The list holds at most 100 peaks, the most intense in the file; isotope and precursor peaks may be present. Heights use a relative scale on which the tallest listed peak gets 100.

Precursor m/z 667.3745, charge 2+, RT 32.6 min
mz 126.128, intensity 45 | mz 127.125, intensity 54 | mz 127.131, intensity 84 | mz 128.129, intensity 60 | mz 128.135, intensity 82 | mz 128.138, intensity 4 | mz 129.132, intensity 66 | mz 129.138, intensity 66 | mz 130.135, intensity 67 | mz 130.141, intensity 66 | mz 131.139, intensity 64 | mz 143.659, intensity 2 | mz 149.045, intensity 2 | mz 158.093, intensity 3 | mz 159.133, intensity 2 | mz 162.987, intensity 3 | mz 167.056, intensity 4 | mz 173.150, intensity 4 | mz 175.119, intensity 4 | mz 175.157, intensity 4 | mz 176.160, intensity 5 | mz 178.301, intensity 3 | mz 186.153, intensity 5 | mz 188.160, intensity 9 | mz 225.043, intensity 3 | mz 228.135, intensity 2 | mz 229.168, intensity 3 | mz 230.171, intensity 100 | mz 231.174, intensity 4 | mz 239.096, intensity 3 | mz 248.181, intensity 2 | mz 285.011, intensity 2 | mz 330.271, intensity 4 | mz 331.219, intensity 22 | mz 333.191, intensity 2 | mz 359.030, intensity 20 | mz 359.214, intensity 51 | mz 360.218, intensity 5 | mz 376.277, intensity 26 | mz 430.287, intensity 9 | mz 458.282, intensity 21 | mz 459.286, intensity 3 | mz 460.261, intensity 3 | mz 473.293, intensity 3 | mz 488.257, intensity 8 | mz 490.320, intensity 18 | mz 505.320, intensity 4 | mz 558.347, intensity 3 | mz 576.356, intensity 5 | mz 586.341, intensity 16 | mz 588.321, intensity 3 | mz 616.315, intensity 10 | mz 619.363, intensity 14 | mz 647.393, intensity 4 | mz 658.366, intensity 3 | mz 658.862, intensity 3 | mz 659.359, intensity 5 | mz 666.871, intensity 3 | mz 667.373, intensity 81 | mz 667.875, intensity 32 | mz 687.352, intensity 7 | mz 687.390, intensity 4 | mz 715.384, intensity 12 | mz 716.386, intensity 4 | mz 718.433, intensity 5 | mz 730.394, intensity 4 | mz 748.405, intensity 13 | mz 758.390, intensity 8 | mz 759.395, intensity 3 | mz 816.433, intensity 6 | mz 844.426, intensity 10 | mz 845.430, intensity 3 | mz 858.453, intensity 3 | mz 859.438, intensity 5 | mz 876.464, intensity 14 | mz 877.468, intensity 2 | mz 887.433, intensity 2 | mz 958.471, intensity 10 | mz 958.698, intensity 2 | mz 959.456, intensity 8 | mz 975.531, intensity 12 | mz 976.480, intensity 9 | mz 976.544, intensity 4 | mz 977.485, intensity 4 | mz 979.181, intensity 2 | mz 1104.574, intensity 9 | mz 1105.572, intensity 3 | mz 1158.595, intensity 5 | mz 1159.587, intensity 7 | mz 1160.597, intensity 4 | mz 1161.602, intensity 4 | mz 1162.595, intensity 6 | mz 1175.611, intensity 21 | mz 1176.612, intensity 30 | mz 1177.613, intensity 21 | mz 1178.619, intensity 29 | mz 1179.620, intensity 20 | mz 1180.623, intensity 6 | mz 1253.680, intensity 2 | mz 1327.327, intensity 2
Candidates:
  [TMT6plex]-EVQEENK[TMT6plex], confident
Modifications: a TMT 6/10/11-plex tag on the N-terminus and a TMT 6/10/11-plex tag on K7; Monoisotopic mass: 1332.7291 Da; Matched intensity: 77%; Measured neutral mass: 1332.734 Da; Order taken from the database: none
Ions assigned:
| m/z | ion |
|---|---|
| 126.128 | reporter |
| 127.125 | reporter |
| 127.131 | reporter |
| 128.129 | reporter |
| 128.135 | reporter |
| 128.138 | reporter |
| 129.132 | reporter |
| 129.138 | reporter |
| 130.135 | reporter |
| 130.141 | reporter |
| 131.139 | reporter |
| 230.171 | tag ion |
| 231.174 | tag ion isotope |
| 331.219 | a1+ |
| 359.214 | b1+ |
| 360.218 | b1+ isotope |
| 376.277 | y1+ |
| 430.287 | a2+ |
| 458.282 | b2+ |
| 459.286 | b2+ isotope |
| 473.293 | y2-NH3+ |
| 490.320 | y2+ |
| 558.347 | a3+ |
| 586.341 | b3+ |
| 619.363 | y3+ |
| 658.366 | precursor-H2O++ |
| 658.862 | precursor-NH3++ |
| 659.359 | precursor-NH3++ isotope |
| 667.373 | precursor++ |
| 667.875 | precursor++ isotope |
| 687.390 | a4+ |
| 715.384 | b4+ |
| 716.386 | b4+ isotope |
| 730.394 | y4-H2O+ |
| 748.405 | y4+ |
| 816.433 | a5+ |
| 844.426 | b5+ |
| 845.430 | b5+ isotope |
| 858.453 | y5-H2O+ |
| 859.438 | y5-NH3+ |
| 876.464 | y5+ |
| 877.468 | y5+ isotope |
| 958.471 | b6+ |
| 975.531 | y6+ |
Probable second peptide in the scan: [TMT6plex]-EEQAAAEK[TMT6plex] (2+), giving b2+ 488.257, y2+ 505.320, y3+ 576.356, b3+ 616.315, y4+ 647.393, b4+ 687.352, y5+ 718.433, b5+ 758.390

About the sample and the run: organism=Mus musculus. Sample details: material: spinal cord, Triton X-100 insoluble fraction; extract: 0.5% Triton X-100 insoluble fraction. enzyme=trypsin. These spectra were measured on Orbitrap Fusion Lumos.